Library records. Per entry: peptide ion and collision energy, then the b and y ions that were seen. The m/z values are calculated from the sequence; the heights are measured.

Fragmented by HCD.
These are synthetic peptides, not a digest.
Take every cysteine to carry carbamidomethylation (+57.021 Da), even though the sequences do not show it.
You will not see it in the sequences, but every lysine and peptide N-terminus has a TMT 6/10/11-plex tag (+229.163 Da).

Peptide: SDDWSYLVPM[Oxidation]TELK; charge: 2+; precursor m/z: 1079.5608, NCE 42
```
317.202/10 b(1)
376.276/38 y(1)
432.229/30 b(2)
489.360/23 y(2)
547.256/100 b(3)
618.402/18 y(3)
719.450/9 y(4)
733.335/18 b(4)
820.367/37 b(5)
963.538/2 y(6)
983.431/32 b(6)
1096.515/19 b(7)
1195.583/5 b(8)
```

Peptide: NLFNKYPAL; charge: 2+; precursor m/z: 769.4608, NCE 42
```
132.102/1 y(1)
203.139/5 y(2)
300.192/17 y(3)
344.213/100 b(1)
457.297/54 b(2)
463.255/5 y(4)
538.337/59 b(5)^2
604.366/36 b(3)
619.869/33 b(6)^2
668.395/2 b(7)^2
703.913/4 b(8)^2
718.409/35 b(4)
820.513/5 y(5)
934.556/6 y(6)
1075.666/3 b(5)
1081.624/15 y(7)
1194.708/1 y(8)
1238.730/1 b(6)
```

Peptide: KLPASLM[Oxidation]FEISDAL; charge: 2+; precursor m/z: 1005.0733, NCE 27
```
203.139/3 y(2)
318.166/1 y(3)
405.198/3 y(4)
518.282/4 y(5)
587.428/10 b(1)
608.380/16 b(7)^2
647.325/2 y(6)
681.915/16 b(8)^2
700.512/19 b(2)
746.436/100 b(9)^2
802.978/95 b(10)^2
846.494/34 b(11)^2
868.602/6 b(4)
904.007/95 b(12)^2
939.526/73 b(13)^2
955.634/3 b(5)
1068.718/5 b(6)
1215.754/4 b(7)
1309.634/3 y(12)
1362.822/2 b(8)
1491.865/3 b(9)
1604.949/1 b(10)
```

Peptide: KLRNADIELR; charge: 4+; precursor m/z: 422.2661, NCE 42
```
175.119/94 y(1)
286.209/8 b(3)^3
288.203/100 y(2)
294.218/22 b(1)^2
324.224/5 b(4)^3
347.903/4 b(5)^3
350.760/17 b(2)^2
386.245/77 b(6)^3
417.246/28 y(3)
423.940/2 b(7)^3
428.810/3 b(3)^2
466.954/2 b(8)^3
485.832/3 b(4)^2
504.648/1 b(9)^3
521.350/2 b(5)^2
530.330/37 y(4)
550.315/2 y(9)^2
578.864/30 b(6)^2
587.428/2 b(1)
635.406/1 b(7)^2
645.357/9 y(5)
716.394/5 y(6)
830.437/6 y(7)
```

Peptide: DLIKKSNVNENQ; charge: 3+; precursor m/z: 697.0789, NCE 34
```
147.076/67 y(1)
261.119/30 y(2)
345.197/100 b(1)
390.162/4 y(3)
458.281/41 b(2)
464.815/16 b(4)^2
504.205/4 y(4)
571.365/30 b(3)
643.444/9 b(5)^2
686.960/8 b(6)^2
743.982/50 b(7)^2
759.936/5 y(9)^2
793.516/13 b(8)^2
816.478/5 y(10)^2
850.537/42 b(9)^2
873.020/14 y(11)^2
915.059/21 b(10)^2
928.623/7 b(4)
972.080/24 b(11)^2
1161.606/3 y(8)
```

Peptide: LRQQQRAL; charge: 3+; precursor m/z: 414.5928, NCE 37
```
132.102/71 y(1)
203.139/21 y(2)
314.211/26 b(3)^2
359.240/45 y(3)
378.240/33 b(4)^2
442.269/100 b(5)^2
487.299/76 y(4)
499.355/45 b(2)
615.357/76 y(5)
627.414/17 b(3)
743.416/31 y(6)
```

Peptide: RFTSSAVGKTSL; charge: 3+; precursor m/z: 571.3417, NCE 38
```
132.102/12 y(1)
193.639/10 b(1)^2
219.134/24 y(2)
267.173/2 b(2)^2
317.697/5 b(3)^2
320.182/5 y(3)
361.213/9 b(4)^2
386.271/7 b(1)
404.729/42 b(5)^2
417.268/7 y(6)^2
440.248/74 b(6)^2
489.782/42 b(7)^2
496.303/2 y(8)^2
634.387/2 b(3)
677.440/16 y(4)
696.922/21 b(9)^2
721.419/9 b(4)
734.461/100 y(5)
747.446/8 b(10)^2
790.962/3 b(11)^2
808.451/9 b(5)
833.529/28 y(6)
879.489/27 b(6)
904.567/7 y(7)
978.557/5 b(7)
991.599/4 y(8)
1035.578/6 b(8)
1078.631/2 y(9)
1179.678/1 y(10)
1326.747/1 y(11)
```

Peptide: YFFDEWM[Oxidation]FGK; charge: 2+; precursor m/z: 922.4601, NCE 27
```
393.234/75 b(1)
433.297/50 y(2)
540.302/50 b(2)
580.366/50 y(3)
687.370/25 b(3)
802.397/100 b(4)
931.440/50 b(5)
1042.523/50 y(6)
```

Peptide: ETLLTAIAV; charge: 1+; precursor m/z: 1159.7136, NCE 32
```
359.213/23 b(1)
460.260/38 b(2)
573.345/79 b(3)
686.429/87 b(4)
787.476/81 b(5)
858.513/100 b(6)
971.597/57 b(7)
1042.635/24 b(8)
```

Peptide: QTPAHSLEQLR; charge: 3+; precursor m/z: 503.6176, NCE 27
```
175.119/12 y(1)
288.203/3 y(2)
358.229/5 b(1)
373.214/1 y(6)^2
382.716/100 b(5)^2
416.262/13 y(3)
426.232/73 b(6)^2
441.743/80 y(7)^2
459.276/25 b(2)
477.262/2 y(8)^2
482.774/10 b(7)^2
525.788/6 y(9)^2
545.304/30 y(4)
547.296/16 b(8)^2
576.312/2 y(10)^2
611.325/11 b(9)^2
627.366/89 b(4)
658.388/33 y(5)
667.867/4 b(10)^2
745.420/77 y(6)
764.425/2 b(5)
882.479/8 y(7)
953.516/3 y(8)
```

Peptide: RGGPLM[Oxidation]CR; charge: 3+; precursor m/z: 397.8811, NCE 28
```
175.119/100 y(1)
193.639/20 b(1)^2
222.150/9 b(2)^2
250.661/35 b(3)^2
299.187/20 b(4)^2
335.150/45 y(2)
346.665/15 y(5)^2
355.729/75 b(5)^2
429.247/35 b(6)^2
482.185/44 y(3)
509.262/7 b(7)^2
595.269/20 y(4)
692.322/5 y(5)
710.451/7 b(5)
```

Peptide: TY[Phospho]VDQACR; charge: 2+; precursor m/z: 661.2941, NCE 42
```
175.119/57 y(1)
331.218/19 b(1)
335.150/15 y(2)
406.187/15 y(3)
534.245/100 y(4)
574.248/26 b(2)
649.272/12 y(5)
673.316/21 b(3)
748.341/8 y(6)
788.343/59 b(4)
916.401/20 b(5)
987.439/10 b(6)
991.370/5 y(7)
1147.469/9 b(7)
```

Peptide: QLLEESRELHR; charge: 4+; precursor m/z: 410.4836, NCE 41
```
175.119/40 y(1)
312.178/8 y(2)
358.229/100 b(1)
399.222/12 y(6)^2
425.262/6 y(3)
463.744/6 y(7)^2
471.313/37 b(2)
528.265/11 y(8)^2
554.305/7 y(4)
584.397/3 b(3)
584.807/3 y(9)^2
641.349/1 y(10)^2
```